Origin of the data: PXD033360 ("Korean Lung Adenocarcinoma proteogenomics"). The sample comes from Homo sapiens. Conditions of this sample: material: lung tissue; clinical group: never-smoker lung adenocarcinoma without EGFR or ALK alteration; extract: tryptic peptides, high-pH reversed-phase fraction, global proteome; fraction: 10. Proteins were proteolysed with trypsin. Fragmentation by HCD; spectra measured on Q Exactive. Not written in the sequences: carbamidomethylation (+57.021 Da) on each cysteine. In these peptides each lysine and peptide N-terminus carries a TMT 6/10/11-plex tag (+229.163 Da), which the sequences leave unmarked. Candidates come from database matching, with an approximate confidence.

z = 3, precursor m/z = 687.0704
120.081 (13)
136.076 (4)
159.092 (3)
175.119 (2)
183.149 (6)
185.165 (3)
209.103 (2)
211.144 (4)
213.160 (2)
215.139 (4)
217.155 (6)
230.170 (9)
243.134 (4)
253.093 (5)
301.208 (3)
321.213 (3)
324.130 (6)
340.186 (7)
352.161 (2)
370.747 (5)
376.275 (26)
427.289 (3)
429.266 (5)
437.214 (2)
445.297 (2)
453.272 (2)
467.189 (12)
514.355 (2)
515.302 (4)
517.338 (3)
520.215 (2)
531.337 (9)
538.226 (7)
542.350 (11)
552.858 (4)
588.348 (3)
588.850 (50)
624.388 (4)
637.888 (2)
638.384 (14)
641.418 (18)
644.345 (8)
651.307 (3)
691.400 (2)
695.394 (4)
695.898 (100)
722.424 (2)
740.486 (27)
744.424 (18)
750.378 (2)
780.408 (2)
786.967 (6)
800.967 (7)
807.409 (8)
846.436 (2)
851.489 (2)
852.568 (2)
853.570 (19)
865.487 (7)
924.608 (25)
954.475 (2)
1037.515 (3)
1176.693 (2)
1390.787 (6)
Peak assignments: 217.155 [y2], 301.208 [b1], 429.266 [b2], 542.350 [b3], 641.418 [b4], 740.486 [b5], 853.570 [b6], 924.608 [b7], 531.337 [b8^2], 1176.693 [b9], 588.850 [b9^2], 638.384 [b10^2], 1390.787 [b11], 695.898 [b11^2], 744.424 [b12^2], 800.967 [b13^2], 865.487 [b14^2], 624.388 [b4-NH3], 514.355 [a3], 183.149 [int. PI-CO], 185.165 [int. LV-CO], 209.103 [int. AH], 211.144 [int. PI], 213.160 [int. LV], 215.139 [int. IE-CO], 243.134 [int. IE], 253.093 [int. HD], 324.130 [int. AHD], 340.186 [int. PIE], 352.161 [int. HDV], 437.214 [int. IAHD], 453.272 [int. PIEL], 467.189 [int. HDVD], 230.170 [intact tag]
Sequences that fit:
#1 AQLVVIAHDVDPIELVV	0.99
Modifications: only the fixed ones; Chemical formula: C92[13C]4H160N21[15N]O27; Precursor error: -1.7 ppm; Backbone bonds with an ion: 15 of 16; From protein: Large ribosomal subunit protein eL8 (RPL7A, P62424); Protein positions: 152-168; Protein's organism: Homo sapiens; Neutral mass: 2058.189 Da; Specificity: one end was not made by the enzyme; Order taken from the database: none